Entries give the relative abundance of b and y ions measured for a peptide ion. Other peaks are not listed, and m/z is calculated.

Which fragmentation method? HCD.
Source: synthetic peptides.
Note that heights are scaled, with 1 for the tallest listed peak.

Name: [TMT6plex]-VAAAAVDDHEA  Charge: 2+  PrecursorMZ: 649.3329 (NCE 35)
219.098=0.010 (y2)
356.156=0.210 (y3)
400.276=0.220 (b2)
471.183=0.100 (y4)
471.313=0.210 (b3)
540.288=0.440 (b9++)
542.350=0.370 (b4)
586.210=0.050 (y5)
604.809=0.300 (b10++)
613.387=0.610 (b5)
685.279=0.020 (y6)
712.456=0.190 (b6)
756.316=0.020 (y7)
827.482=0.270 (b7)
898.390=0.020 (y9)
942.509=1.000 (b8)

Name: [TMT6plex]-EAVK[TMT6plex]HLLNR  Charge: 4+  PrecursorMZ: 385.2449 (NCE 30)
175.119=0.160 (y1)
258.169=0.010 (y4++)
289.162=0.100 (y2)
326.698=0.090 (y5++)
337.220=0.020 (y6+++)
341.883=0.100 (b5+++)
359.213=0.080 (b1)
370.243=0.030 (y7+++)
379.578=0.040 (b6+++)
393.922=0.010 (y8+++)
402.246=0.480 (y3)
430.250=0.180 (b2)
443.792=1.000 (b4++)
455.287=0.010 (b8+++)
505.327=0.070 (y6++)
512.321=0.420 (b5++)
515.330=0.330 (y4)
529.318=0.060 (b3)
554.861=0.010 (y7++)
568.863=0.010 (b6++)
590.380=0.020 (y8++)
652.389=0.080 (y5)

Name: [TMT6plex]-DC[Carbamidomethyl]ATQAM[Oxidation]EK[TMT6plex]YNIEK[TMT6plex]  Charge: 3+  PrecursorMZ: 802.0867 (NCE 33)
345.197=0.820 (b1)
376.276=1.000 (y1)
505.228=0.460 (b2)
505.318=0.620 (y2)
576.265=0.400 (b3)
618.402=0.340 (y3)
626.887=0.430 (y6++)
677.313=0.390 (b4)
691.408=0.250 (y7++)
732.445=0.520 (y4)
755.376=0.080 (b9++)
764.926=0.080 (y8++)
805.371=0.580 (b5)
876.408=0.350 (b6)
893.929=0.070 (b11++)
895.509=0.350 (y5)
950.471=0.040 (b12++)
1014.992=0.070 (b13++)
1252.767=0.060 (y6)